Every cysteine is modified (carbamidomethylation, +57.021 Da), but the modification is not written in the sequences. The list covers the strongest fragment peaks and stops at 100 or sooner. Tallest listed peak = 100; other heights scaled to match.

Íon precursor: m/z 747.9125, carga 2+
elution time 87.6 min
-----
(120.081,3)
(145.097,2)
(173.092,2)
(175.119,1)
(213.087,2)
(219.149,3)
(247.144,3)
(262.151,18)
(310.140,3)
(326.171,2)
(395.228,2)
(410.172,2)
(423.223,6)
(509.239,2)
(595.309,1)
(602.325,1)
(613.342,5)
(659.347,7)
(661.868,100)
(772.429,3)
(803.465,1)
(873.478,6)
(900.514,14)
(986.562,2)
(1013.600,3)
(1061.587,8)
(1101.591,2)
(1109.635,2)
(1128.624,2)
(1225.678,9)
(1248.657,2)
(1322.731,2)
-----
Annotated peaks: [(175.119, "y1 +R"), (262.151, "y2 +S"), (803.465, "y7"), (900.514, "y8 +P"), (1013.600, "y9 +L"), (1128.624, "y10 +D"), (1225.678, "y11 +P"), (613.342, "y11++"), (1322.731, "y12 +P"), (661.868, "y12++"), (173.092, "b2 +TA"), (595.309, "b6"), (145.097, "a2"), (213.087, "int. PD"), (310.140, "int. PPD"), (326.171, "int. PDL"), (423.223, "int. PPDL")]
Top hit: TAPPDLPSLLLDSR
Assignment confidence: secure, 99%
PTMs: none; Formula: C66H111N17O22; Monoisotopic mass: 1493.8090 Da; Explained intensity: 78%; Bonds covered: 8 of 13; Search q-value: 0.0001; Organism: Marchantia polymorpha; Neutral mass: 1493.810 Da; Order not shown by the fragments: T1-A2, S8-D12

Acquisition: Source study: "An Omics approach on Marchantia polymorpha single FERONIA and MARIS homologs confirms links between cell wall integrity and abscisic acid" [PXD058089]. Sample from Marchantia polymorpha. The enzyme used for digestion was trypsin. These are HCD spectra acquired on Q Exactive Plus.